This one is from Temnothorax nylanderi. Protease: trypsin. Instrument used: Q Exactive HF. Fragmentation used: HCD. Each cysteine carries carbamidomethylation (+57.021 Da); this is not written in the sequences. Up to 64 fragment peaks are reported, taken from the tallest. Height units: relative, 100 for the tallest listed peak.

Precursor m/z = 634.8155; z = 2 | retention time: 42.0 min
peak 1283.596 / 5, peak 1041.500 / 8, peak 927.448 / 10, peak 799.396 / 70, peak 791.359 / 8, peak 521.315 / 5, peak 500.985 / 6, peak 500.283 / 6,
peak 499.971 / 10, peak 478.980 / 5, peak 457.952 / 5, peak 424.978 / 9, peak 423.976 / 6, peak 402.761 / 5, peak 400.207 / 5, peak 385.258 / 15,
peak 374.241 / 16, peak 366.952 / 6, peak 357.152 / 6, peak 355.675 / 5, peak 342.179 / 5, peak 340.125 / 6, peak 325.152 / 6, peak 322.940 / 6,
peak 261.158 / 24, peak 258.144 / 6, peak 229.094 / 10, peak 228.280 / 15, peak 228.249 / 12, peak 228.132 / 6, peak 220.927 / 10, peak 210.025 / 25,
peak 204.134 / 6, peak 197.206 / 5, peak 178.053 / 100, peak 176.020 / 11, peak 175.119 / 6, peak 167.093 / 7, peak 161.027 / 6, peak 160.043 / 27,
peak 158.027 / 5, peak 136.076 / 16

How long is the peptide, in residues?
12 amino acid residues.

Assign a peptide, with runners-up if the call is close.
INNGAPSDDLPR
Certainty: almost certain, 99%

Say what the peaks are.
175.119 = y1, 228.132 = b2, 325.152 = b3-NH3, 342.179 = b3, 357.152 = int. NNGA, 385.258 = y3, 400.207 = y7^2, 500.283 = y4, 799.396 = y7, 927.448 = y9, 1041.500 = y10

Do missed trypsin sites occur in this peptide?
No.

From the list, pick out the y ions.
y1, y3, y4, y7, y9 and y10.

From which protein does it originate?
Fatty acid synthase (LOC112463257, A0A6J1QTV7, Temnothorax curvispinosus), residues 428 to 439; the same sequence is also encoded elsewhere (other genes: 1).

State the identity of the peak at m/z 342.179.
The m/z 342.179 peak is b3, meaning the first 3 residues (INN), charge 1+.